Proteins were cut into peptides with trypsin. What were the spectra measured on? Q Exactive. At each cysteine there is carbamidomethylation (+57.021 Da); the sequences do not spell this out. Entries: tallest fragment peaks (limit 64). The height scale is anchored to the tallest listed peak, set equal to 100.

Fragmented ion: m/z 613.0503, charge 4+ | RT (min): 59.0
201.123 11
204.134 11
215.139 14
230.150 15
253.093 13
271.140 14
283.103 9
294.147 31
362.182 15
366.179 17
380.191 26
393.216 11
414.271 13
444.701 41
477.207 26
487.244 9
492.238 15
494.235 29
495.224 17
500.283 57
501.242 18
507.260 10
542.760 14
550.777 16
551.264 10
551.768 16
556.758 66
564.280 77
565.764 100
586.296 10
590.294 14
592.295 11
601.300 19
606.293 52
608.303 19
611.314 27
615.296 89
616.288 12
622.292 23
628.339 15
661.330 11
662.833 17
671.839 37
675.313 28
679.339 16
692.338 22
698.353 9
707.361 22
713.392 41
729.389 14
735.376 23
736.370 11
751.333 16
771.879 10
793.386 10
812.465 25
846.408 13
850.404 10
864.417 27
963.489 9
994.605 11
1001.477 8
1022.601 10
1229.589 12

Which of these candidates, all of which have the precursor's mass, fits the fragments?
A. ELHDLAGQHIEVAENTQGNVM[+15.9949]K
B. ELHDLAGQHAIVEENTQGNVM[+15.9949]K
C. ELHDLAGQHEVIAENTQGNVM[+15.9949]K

The answer is C.

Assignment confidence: 0.99
Fragment ions: {"b10²⁺": 565.764, "b11²⁺": 615.296, "y5": 564.280, "b10-H2O²⁺": 556.758, "y5-CH4SO": 500.283, "b11-H2O²⁺": 606.293, "b12²⁺": 671.839, "y2": 294.147, "int QHEV": 494.235, "y6-NH3": 675.313, "b8": 864.417, "b4-H2O": 477.207, "b3": 380.191, "y6": 692.338, "b13²⁺": 707.361, "b5": 608.303, "b9²⁺": 501.242, "b4": 495.224, "b12-H2O²⁺": 662.833, "int LHD": 366.179, "b6": 679.339, "b9-H2O²⁺": 492.238, "y2-CH4SO": 230.150, "y6-CH4SO": 628.339, "b3-H2O": 362.182, "int GNV": 271.140, "a2": 215.139, "y7-CH4SO": 729.389, "b5-H2O": 590.294, "b8-H2O": 846.408, "int HD": 253.093, "b11": 1229.589, "y3": 393.216, "b6-H2O": 661.330, "y7": 793.386, "b14²⁺": 771.879, "y4": 507.260, "b13-H2O²⁺": 698.353, "b9": 1001.477}
Another precursor seems to contribute: RTGAIVDVPIGK (2+), giving y2 204.134, y4 414.271, b7 713.392, b8 812.465, b10 1022.601